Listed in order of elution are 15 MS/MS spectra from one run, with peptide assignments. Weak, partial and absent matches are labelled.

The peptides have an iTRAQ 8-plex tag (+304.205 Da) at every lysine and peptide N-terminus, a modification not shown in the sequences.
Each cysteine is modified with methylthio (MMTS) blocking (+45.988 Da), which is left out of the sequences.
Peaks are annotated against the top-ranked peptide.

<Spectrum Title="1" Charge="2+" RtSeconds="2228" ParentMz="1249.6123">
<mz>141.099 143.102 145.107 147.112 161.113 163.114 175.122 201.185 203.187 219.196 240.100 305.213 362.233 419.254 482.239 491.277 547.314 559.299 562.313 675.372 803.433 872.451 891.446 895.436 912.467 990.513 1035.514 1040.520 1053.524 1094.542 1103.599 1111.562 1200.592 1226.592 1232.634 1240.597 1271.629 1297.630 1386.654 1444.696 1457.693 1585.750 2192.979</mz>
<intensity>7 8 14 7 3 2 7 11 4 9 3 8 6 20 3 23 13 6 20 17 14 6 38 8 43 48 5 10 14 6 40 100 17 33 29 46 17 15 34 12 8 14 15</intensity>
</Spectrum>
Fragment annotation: 175.12 -> y_1 | 305.21 -> intact tag | 419.25 -> b_1 | 547.31 -> b_2 | 559.30 -> y_4 | 675.37 -> b_3 | 803.43 -> b_4 | 872.45 -> b_5-H2O | 895.44 -> y_7-NH3 | 912.47 -> y_7 | 1035.51 -> b_6-H2O | 1040.52 -> y_8 | 1053.52 -> b_6 | 1094.54 -> y_9-NH3 | 1111.56 -> y_9 | 1200.59 -> b_7 | 1226.59 -> y_10 | 1240.60 -> prec-NH3 2+ | 1271.63 -> b_8 | 1297.63 -> y_11 | 1386.65 -> b_9 | 1444.70 -> y_12 | 1457.69 -> b_10 | 1585.75 -> b_11
Best hit: NQQQSYFAN(+0.98)AQPQQQQQR selected as M+1 [fairly confident, 90%]
Modifications: deamidation on N9
Formula: C98[13C]7H161N34[15N]O36
Calculated mass: 2496.2049 Da

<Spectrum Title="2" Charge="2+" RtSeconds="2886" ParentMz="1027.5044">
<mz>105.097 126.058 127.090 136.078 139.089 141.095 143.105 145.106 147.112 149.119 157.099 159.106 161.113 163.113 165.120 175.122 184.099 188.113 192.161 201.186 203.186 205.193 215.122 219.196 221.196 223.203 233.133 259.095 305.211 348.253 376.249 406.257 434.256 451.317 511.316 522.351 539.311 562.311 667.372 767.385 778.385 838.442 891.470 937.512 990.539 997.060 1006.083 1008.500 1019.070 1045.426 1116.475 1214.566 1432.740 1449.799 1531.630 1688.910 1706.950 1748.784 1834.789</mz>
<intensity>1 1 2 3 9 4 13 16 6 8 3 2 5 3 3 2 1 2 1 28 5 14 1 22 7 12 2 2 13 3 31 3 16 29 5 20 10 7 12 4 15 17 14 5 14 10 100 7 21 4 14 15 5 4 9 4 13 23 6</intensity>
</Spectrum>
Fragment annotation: 136.08 -> imm Y | 305.21 -> intact tag | 348.25 -> a_1 | 376.25 -> b_1 | 451.32 -> y_1 | 511.32 -> a_2 | 522.35 -> y_2 | 539.31 -> b_2 | 667.37 -> b_3 | 838.44 -> y_6 | 937.51 -> y_7 | 990.54 -> y_8-H2O | 1045.43 -> b_7 | 1116.48 -> b_8 | 1214.57 -> y_10 | 1531.63 -> b_13
Best hit: AYQGDCGAVGGSDAK selected as M+1 [confident, 99%]
Modifications: only the fixed ones
Formula: C71[13C]14H137N23[15N]2O29S2
Calculated mass: 2051.9866 Da
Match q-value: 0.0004

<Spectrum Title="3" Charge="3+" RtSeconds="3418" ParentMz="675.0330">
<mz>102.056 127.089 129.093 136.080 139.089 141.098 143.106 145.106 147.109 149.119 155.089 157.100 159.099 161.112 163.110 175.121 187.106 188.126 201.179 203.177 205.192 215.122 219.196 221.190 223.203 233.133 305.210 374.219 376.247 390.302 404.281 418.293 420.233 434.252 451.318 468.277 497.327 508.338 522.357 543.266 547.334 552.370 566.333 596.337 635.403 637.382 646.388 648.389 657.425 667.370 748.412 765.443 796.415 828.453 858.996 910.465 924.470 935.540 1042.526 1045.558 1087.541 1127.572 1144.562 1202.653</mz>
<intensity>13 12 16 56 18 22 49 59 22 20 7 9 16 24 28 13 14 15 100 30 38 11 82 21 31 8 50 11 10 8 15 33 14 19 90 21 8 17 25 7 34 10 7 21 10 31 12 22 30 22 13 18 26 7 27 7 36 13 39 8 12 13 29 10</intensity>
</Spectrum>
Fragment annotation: 102.06 -> imm E | 305.21 -> intact tag | 374.22 -> y_4-H2O 2+ | 451.32 -> y_1 | 468.28 -> b_1 | 522.36 -> y_2 | 596.34 -> b_2 | 637.38 -> y_3 | 667.37 -> b_3 | 748.41 -> y_4-NH3 | 765.44 -> y_4 | 796.42 -> b_4 | 924.47 -> b_5 | 935.54 -> y_6 | 1087.54 -> b_6 | 1144.56 -> b_7
Best hit: YQAEQYGLQDAK selected as M+1 [confident, 99%]
Modifications: only the fixed ones
Formula: C76[13C]14H140N22[15N]2O28
Calculated mass: 2021.0679 Da
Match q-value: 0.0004

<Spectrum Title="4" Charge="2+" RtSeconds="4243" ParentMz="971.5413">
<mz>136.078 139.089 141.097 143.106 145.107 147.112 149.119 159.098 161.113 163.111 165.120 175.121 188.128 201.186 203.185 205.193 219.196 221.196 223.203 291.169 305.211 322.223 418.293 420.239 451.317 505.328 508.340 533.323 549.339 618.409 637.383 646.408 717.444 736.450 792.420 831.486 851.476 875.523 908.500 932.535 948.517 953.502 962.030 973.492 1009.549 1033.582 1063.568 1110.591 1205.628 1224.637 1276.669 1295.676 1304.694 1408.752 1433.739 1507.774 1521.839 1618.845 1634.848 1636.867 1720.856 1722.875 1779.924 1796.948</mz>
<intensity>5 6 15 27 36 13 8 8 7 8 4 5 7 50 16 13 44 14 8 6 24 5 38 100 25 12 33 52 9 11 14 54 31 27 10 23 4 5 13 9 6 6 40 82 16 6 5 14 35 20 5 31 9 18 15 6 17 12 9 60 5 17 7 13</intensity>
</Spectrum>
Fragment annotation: 136.08 -> imm Y | 175.12 -> y_1 | 305.21 -> intact tag | 420.24 -> b_1 | 505.33 -> a_2 | 533.32 -> b_2 | 618.41 -> a_3 | 646.41 -> b_3 | 717.44 -> b_4 | 831.49 -> b_5 | 962.03 -> prec-H2O 2+ | 1110.59 -> y_9 | 1224.64 -> y_10 | 1295.68 -> y_11 | 1408.75 -> y_12 | 1521.84 -> y_13
Best hit: DIIANGLYGLRFER selected as M+1 [doubtful, 35%]

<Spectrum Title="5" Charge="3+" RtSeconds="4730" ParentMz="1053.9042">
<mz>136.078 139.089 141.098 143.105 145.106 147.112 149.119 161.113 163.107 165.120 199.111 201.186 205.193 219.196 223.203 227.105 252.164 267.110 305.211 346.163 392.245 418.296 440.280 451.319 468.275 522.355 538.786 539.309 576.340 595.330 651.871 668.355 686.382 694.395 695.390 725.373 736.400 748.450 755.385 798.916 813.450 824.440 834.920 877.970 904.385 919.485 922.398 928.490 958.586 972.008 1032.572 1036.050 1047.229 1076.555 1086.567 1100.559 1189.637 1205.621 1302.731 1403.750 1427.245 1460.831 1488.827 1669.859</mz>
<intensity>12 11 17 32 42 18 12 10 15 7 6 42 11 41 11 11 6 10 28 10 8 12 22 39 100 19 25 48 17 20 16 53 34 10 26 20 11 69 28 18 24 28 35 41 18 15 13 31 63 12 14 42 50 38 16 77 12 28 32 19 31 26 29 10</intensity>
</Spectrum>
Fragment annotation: 267.11 -> HE internal | 305.21 -> intact tag | 451.32 -> y_1 | 522.36 -> y_2 | 538.79 -> b_7 2+ | 576.34 -> b_2 | 595.33 -> b_8 2+ | 651.87 -> b_9 2+ | 686.38 -> b_10-H2O 2+ | 695.39 -> b_10 2+ | 736.40 -> b_11-NH3 2+ | 748.45 -> y_4 | 813.45 -> b_12 2+ | 877.97 -> b_13 2+ | 919.49 -> b_14-H2O 2+ | 928.49 -> b_14 2+ | 958.59 -> y_6 | 972.01 -> b_15 2+ | 1032.57 -> y_16-H2O 2+ | 1036.05 -> b_16 2+ | 1047.23 -> prec-H2O 3+ | 1076.56 -> b_7 | 1100.56 -> b_17 2+ | 1189.64 -> b_8 | 1205.62 -> b_19 2+ | 1302.73 -> b_9 | 1403.75 -> y_10 | 1460.83 -> a_11 | 1488.83 -> b_11 | 1669.86 -> y_12
Best hit: RDGSQLDLLSVHETSQEPLPEAK selected as M+2 [confident, 99%]
Modifications: only the fixed ones
Formula: C122[13C]14H225N37[15N]2O46
Calculated mass: 3156.6876 Da
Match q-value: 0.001

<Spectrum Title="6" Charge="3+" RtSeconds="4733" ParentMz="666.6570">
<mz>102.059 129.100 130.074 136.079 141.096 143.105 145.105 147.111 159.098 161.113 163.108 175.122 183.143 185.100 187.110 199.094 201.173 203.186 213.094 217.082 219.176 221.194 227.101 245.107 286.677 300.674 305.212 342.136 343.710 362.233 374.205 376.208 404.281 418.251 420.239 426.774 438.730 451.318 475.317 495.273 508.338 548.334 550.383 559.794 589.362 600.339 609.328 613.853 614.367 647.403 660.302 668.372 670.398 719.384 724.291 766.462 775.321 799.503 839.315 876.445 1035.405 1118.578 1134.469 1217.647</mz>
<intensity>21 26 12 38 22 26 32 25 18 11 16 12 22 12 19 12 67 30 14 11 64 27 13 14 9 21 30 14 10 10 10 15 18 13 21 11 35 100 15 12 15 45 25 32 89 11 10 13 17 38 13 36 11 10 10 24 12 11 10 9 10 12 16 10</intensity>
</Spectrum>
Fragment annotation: 130.07 -> y_2-NH3 2+ | 175.12 -> y_1 | 305.21 -> intact tag | 404.28 -> b_1 | 475.32 -> b_2 | 589.36 -> b_3 | 724.29 -> y_6 | 775.32 -> y_7-CH4SO | 799.50 -> b_5 | 839.32 -> y_7 | 1035.41 -> y_9-CH4SO | 1134.47 -> y_10-CH4SO
Best hit: VANPIVEMDGDEM(+15.99)TR selected as M+1 [leaning, 65%]

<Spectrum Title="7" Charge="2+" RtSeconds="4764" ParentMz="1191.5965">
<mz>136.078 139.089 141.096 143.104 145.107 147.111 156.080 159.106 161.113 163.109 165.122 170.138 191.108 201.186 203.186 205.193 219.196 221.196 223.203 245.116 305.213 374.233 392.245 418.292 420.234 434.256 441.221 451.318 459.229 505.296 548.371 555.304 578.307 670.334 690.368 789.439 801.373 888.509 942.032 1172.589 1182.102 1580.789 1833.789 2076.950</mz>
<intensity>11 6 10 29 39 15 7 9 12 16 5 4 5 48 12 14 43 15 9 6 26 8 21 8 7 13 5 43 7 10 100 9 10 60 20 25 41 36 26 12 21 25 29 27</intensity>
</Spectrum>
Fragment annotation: 136.08 -> imm Y | 305.21 -> intact tag | 392.25 -> b_1 | 451.32 -> y_1 | 548.37 -> y_2 | 555.30 -> b_2 | 670.33 -> b_3 | 801.37 -> b_4 | 1182.10 -> prec-H2O 2+ | 1580.79 -> y_12 | 1833.79 -> b_14
Best hit: SYDMPSTMESASLEPK selected as M+1 [fairly confident, 85%]
Modifications: only the fixed ones
Formula: C88[13C]14H165N23[15N]2O35S2
Calculated mass: 2380.1752 Da
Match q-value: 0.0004

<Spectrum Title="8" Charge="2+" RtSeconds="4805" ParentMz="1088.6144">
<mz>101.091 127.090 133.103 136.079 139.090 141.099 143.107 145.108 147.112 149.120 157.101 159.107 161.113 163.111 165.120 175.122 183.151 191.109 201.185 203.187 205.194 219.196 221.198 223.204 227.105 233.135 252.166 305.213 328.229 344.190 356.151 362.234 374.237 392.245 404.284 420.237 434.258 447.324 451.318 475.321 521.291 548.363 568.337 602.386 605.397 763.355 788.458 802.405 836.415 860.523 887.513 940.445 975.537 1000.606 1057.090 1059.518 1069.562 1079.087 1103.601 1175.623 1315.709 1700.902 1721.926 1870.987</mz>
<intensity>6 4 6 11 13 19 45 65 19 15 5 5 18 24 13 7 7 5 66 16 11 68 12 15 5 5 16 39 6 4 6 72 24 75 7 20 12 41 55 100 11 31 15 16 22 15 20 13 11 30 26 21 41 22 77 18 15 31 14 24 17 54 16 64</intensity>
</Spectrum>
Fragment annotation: 305.21 -> intact tag | 362.23 -> b_1 | 447.32 -> a_2 | 451.32 -> y_1 | 475.32 -> b_2 | 548.36 -> y_2 | 605.40 -> y_3 | 788.46 -> b_5 | 860.52 -> y_6 | 887.51 -> b_6 | 1000.61 -> b_7 | 1079.09 -> prec-H2O 2+ | 1175.62 -> y_9 | 1315.71 -> b_10 | 1700.90 -> y_14
Best hit: GLPSEVLGEEGPTGPK selected as M+1 [confident, 99%]
Modifications: only the fixed ones
Formula: C82[13C]14H159N23[15N]2O31
Calculated mass: 2174.2044 Da
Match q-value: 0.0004

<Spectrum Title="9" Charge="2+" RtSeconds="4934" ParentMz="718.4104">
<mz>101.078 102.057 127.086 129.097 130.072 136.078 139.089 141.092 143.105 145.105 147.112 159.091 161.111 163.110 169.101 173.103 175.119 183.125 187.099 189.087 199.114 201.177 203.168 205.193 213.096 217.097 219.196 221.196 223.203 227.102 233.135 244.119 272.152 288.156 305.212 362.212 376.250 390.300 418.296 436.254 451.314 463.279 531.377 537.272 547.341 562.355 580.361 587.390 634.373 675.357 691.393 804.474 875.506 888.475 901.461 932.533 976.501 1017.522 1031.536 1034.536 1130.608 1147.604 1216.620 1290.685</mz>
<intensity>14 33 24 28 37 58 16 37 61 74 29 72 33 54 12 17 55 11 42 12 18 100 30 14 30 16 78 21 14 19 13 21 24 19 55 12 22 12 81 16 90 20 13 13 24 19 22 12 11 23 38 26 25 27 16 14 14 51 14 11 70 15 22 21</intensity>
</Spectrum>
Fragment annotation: 175.12 -> y_1 | 305.21 -> intact tag | 390.30 -> a_1 | 418.30 -> b_1 | 547.34 -> b_2 | 587.39 -> y_5 | 888.48 -> y_8 | 1017.52 -> y_9 | 1034.54 -> b_7 | 1147.60 -> b_8
Best hit: IEGDESVLLR selected as M+1 [leaning, 80%]

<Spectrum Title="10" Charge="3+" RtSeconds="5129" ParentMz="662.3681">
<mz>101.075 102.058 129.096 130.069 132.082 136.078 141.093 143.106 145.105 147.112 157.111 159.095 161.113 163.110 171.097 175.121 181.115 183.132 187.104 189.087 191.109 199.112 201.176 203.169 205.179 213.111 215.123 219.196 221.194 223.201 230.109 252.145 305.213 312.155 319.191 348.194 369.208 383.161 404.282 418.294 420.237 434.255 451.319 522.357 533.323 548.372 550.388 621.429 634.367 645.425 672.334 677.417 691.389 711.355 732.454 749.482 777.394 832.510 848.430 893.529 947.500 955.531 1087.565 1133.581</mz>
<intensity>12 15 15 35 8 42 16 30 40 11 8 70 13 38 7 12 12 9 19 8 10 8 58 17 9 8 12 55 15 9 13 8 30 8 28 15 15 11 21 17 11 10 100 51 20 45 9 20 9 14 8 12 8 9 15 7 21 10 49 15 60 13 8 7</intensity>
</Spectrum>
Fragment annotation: 159.10 -> imm W | 305.21 -> intact tag | 404.28 -> b_1 | 451.32 -> y_1 | 522.36 -> y_2 | 533.32 -> b_2 | 621.43 -> y_3 | 634.37 -> a_3 | 732.45 -> y_4-NH3 | 749.48 -> y_4 | 777.39 -> b_4 | 848.43 -> b_5 | 947.50 -> b_6 | 1133.58 -> b_7
Best hit: VEEDAVWTQVAK selected as M+2 [fairly confident, 90%]
Modifications: only the fixed ones
Formula: C75[13C]14H143N21[15N]2O27
Calculated mass: 1982.0934 Da
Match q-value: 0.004

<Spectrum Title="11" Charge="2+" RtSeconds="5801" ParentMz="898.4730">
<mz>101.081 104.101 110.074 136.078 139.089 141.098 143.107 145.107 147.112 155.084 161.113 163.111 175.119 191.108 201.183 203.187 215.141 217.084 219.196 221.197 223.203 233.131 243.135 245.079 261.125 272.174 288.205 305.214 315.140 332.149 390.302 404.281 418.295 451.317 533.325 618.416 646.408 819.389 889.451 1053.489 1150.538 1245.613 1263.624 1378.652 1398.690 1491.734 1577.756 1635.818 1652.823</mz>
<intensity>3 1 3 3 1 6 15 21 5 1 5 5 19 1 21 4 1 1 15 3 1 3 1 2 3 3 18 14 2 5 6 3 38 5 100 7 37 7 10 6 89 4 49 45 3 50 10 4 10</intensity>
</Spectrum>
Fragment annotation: 136.08 -> imm Y | 175.12 -> y_1 | 215.14 -> EL-CO internal | 217.08 -> SE internal | 243.14 -> EL internal | 245.08 -> ED internal | 261.13 -> PY internal | 288.21 -> y_2 | 305.21 -> intact tag | 390.30 -> a_1 | 418.30 -> b_1 | 533.33 -> b_2 | 618.42 -> a_3 | 646.41 -> b_3 | 819.39 -> y_7 | 1053.49 -> y_9 | 1150.54 -> y_10 | 1245.61 -> y_11-H2O | 1263.62 -> y_11 | 1378.65 -> y_12
Best hit: IDIPYAASEDELR [confident, 99%]
Modifications: only the fixed ones
Formula: C72[13C]7H126N19[15N]O27
Calculated mass: 1794.9306 Da
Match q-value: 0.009

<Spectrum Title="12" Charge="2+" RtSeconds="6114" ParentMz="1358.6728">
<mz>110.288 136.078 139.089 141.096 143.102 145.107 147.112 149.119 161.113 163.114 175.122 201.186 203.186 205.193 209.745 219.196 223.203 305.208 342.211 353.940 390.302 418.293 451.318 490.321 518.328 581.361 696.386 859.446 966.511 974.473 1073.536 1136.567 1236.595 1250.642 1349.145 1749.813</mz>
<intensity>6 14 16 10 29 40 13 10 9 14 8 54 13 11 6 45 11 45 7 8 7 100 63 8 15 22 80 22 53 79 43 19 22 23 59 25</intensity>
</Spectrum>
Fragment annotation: 136.08 -> imm Y | 305.21 -> intact tag | 390.30 -> a_1 | 418.29 -> b_1 | 451.32 -> y_1 | 581.36 -> b_2 | 696.39 -> b_3 | 859.45 -> b_4 | 966.51 -> y_6 | 974.47 -> b_5 | 1073.54 -> b_6 | 1236.60 -> b_7 | 1250.64 -> y_9 | 1349.15 -> prec-H2O 2+ | 1749.81 -> b_12
Best hit: IYDYDVYNDLGNPDSSEK selected as M+1 [confident, 99%]
Modifications: only the fixed ones
Formula: C106[13C]14H179N27[15N]2O42
Calculated mass: 2714.3173 Da
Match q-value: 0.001

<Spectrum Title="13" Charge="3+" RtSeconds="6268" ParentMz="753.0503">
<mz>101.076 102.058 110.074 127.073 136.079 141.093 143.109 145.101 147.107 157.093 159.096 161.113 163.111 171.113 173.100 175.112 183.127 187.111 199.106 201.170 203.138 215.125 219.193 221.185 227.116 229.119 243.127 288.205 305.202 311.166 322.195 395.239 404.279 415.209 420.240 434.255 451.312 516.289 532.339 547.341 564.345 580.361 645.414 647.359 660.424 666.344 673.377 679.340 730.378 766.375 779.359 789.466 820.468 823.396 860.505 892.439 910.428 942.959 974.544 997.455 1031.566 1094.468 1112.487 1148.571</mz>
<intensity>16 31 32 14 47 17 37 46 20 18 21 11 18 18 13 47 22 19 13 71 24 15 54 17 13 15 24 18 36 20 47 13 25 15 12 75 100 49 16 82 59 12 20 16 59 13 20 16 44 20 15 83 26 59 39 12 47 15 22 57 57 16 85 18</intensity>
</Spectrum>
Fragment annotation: 434.26 -> b_1 | 547.34 -> b_2 | 660.42 -> b_3 | 679.34 -> y_5 | 766.38 -> y_6 | 789.47 -> b_4 | 823.40 -> y_7 | 860.51 -> b_5 | 910.43 -> y_8 | 974.54 -> b_6 | 997.46 -> y_9 | 1031.57 -> b_7 | 1094.47 -> y_10-H2O | 1112.49 -> y_10
Best hit: EILEANGLDSSGSDLEFR selected as M+1 [confident, 99%]
Modifications: only the fixed ones
Formula: C89[13C]7H154N25[15N]O36
Calculated mass: 2255.1224 Da
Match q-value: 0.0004

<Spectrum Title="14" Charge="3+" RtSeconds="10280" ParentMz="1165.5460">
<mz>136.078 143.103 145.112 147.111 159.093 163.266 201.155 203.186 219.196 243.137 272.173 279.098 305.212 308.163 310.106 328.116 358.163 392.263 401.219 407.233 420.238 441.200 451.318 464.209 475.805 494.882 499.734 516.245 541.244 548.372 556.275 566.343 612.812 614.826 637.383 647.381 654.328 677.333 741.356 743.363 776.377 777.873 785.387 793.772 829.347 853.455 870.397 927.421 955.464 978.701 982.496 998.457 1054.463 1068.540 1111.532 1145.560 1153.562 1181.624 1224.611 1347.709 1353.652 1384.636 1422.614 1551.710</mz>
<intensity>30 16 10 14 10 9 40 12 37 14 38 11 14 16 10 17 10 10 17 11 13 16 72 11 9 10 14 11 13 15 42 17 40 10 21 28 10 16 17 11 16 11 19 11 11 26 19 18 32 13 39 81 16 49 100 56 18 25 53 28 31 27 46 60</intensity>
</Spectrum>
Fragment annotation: 279.10 -> DY internal | 305.21 -> intact tag | 358.16 -> IED internal | 451.32 -> y_1 | 541.24 -> b_2 | 566.34 -> y_2 | 637.38 -> y_3 | 654.33 -> b_3 | 741.36 -> b_4 | 853.46 -> y_5 | 870.40 -> b_5 | 927.42 -> b_6 | 982.50 -> y_6 | 998.46 -> b_7 | 1111.53 -> b_8 | 1145.56 -> y_7 | 1551.71 -> y_11
Best hit: SCISEGAIIEDTLLM(+15.99)GADYYETDADK selected as M+1 [fairly confident, 90%]
Modifications: oxidation on M15
Formula: C135[13C]14H237N33[15N]2O54S3
Calculated mass: 3492.6448 Da
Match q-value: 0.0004

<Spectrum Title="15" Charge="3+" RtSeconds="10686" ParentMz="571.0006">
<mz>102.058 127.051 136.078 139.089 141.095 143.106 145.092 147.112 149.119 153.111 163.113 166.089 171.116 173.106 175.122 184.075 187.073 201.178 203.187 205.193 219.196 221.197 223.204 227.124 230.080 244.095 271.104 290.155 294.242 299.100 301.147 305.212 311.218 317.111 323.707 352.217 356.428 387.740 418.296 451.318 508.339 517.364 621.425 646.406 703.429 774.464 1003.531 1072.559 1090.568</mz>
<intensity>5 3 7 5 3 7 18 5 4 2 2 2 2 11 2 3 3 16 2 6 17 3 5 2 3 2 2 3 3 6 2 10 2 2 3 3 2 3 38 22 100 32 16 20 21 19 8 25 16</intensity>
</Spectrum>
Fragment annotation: 244.10 -> GAN(+0.98) internal | 305.21 -> intact tag | 311.22 -> y_3 2+ | 317.11 -> N(+0.98)GGS internal | 418.30 -> b_1 | 451.32 -> y_1 | 508.34 -> y_2 | 517.36 -> b_2 | 621.43 -> y_3 | 646.41 -> b_3 | 703.43 -> b_4 | 774.46 -> b_5 | 1003.53 -> b_8 | 1072.56 -> b_9-H2O | 1090.57 -> b_9
Best hit: LVEGAN(+0.98)GGSIGK [fairly confident, 90%]
Modifications: deamidation on N6
Formula: C60[13C]14H127N19[15N]2O24
Calculated mass: 1709.9773 Da

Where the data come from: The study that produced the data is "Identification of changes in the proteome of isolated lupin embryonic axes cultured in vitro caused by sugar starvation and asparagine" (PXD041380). The study's record names Lupinus albus and Lupinus mutabilis. The sample: material: embryonic axes; time: 96 h in vitro culture; medium: Heller medium. enzyme=trypsin. The data come from Q Exactive.